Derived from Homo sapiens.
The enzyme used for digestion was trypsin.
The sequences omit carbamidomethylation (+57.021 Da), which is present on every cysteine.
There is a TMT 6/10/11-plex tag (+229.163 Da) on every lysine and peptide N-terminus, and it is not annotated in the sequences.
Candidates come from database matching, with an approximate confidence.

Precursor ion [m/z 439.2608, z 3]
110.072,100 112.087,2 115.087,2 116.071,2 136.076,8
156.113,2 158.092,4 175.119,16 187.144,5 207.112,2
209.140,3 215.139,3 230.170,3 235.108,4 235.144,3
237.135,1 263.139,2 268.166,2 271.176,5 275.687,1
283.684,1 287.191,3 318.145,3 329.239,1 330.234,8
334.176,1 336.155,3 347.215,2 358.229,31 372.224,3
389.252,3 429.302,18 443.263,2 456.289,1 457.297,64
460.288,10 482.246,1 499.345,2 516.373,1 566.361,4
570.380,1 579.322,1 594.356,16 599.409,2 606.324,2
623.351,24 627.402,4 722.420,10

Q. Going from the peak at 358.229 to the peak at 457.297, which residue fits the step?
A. The residue mass of valine (V) is 99.068, which matches the gap of 99.068.

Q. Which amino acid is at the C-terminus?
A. R = arginine.

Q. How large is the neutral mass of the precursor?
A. Multiplying (m/z − 1.00728) by 3 gives a neutral mass of 1314.761 Da.

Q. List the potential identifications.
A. GAVHVYATLR 0.99

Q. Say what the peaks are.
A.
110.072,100 [imm H] 112.087,2 [imm R-17] 115.087,2 [?] 116.071,2 [?] 136.076,8 [imm Y]
156.113,2 [?] 158.092,4 [y(1)-17] 175.119,16 [y(1)] 187.144,5 [int TL-28] 207.112,2 [int YA-28]
209.140,3 [int VH-28] 215.139,3 [int TL] 230.170,3 [whole tag] 235.108,4 [int YA] 235.144,3 [int VY-28]
237.135,1 [int VH] 263.139,2 [int VY] 268.166,2 [?] 271.176,5 [y(2)-17] 275.687,1 [?]
283.684,1 [?] 287.191,3 [b(1)] 318.145,3 [int YAT-18] 329.239,1 [?] 330.234,8 [a(2)]
334.176,1 [int VYA] 336.155,3 [int YAT] 347.215,2 [b(5)^2+] 358.229,31 [b(2)] 372.224,3 [y(3)-17]
389.252,3 [y(3)] 429.302,18 [a(3)] 443.263,2 [y(4)-17] 456.289,1 [?] 457.297,64 [b(3)]
460.288,10 [y(4)] 482.246,1 [?] 499.345,2 [?] 516.373,1 [?] 566.361,4 [a(4)]
570.380,1 [?] 579.322,1 [?] 594.356,16 [b(4)] 599.409,2 [?] 606.324,2 [y(5)-17]
623.351,24 [y(5)] 627.402,4 [?] 722.420,10 [y(6)]

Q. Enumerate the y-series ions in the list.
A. y1, y3, y4, y5 and y6.